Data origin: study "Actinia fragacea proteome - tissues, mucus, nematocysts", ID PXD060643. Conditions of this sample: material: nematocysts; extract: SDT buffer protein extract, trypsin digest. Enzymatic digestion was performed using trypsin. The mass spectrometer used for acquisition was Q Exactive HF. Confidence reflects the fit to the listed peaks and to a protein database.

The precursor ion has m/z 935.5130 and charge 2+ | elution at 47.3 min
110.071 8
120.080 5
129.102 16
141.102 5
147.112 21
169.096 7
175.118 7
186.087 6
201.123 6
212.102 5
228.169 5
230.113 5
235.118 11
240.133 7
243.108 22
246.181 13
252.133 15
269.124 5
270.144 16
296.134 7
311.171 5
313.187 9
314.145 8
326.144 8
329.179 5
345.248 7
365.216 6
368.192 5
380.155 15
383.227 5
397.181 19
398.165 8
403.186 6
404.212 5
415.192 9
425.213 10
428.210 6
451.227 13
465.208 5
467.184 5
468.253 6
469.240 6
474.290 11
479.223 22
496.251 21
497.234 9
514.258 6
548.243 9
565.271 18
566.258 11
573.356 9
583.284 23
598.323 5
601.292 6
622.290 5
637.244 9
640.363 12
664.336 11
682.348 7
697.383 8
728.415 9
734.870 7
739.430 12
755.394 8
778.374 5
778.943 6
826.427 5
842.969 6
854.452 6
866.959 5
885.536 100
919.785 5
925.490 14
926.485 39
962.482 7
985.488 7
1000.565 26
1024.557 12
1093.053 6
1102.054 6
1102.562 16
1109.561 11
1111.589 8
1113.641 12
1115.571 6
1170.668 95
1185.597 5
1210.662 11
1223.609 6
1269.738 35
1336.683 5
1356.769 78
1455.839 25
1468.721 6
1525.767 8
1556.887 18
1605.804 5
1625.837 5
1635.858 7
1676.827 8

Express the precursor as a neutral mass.
It comes to 1869.011 Da, via (m/z − 1.00728) × 2.

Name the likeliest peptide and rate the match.
ANGATVSVGIDPSKVEVVK
Reliability: high, 90%

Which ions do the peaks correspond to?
{"y1-H2O": 129.102, "y1": 147.112, "b2": 186.087, "int TV": 201.123, "int GAT-H2O": 212.102, "y2-H2O": 228.169, "int GAT": 230.113, "b3": 243.108, "y2": 246.181, "b4-H2O": 296.134, "int PSK": 313.187, "b4": 314.145, "int GATV": 329.179, "y3": 345.248, "b5-H2O": 397.181, "b5-NH3": 398.165, "b5": 415.192, "int DPSK": 428.210, "y4": 474.290, "b6-H2O": 496.251, "b6-NH3": 497.234, "b6": 514.258, "y5": 573.356, "b7-H2O": 583.284, "b7": 601.292, "int PSKVEV": 640.363, "b8-H2O": 682.348, "y14++": 728.415, "y15++": 778.943, "y17++": 842.969, "y8": 885.536, "b11": 985.488, "y9": 1000.565, "y10": 1113.641, "y11": 1170.668, "y12": 1269.738, "y13": 1356.769, "y14": 1455.839, "b16": 1525.767, "y15": 1556.887}

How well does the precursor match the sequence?
Calculated m/z: 935.5176; error: -5.0 ppm.

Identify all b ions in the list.
b2, b3, b4, b5, b6, b7, b11 and b16.

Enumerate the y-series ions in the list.
y1, y2, y3, y4, y5, y8, y9, y10, y11, y12, y13, y14, y15 and y17.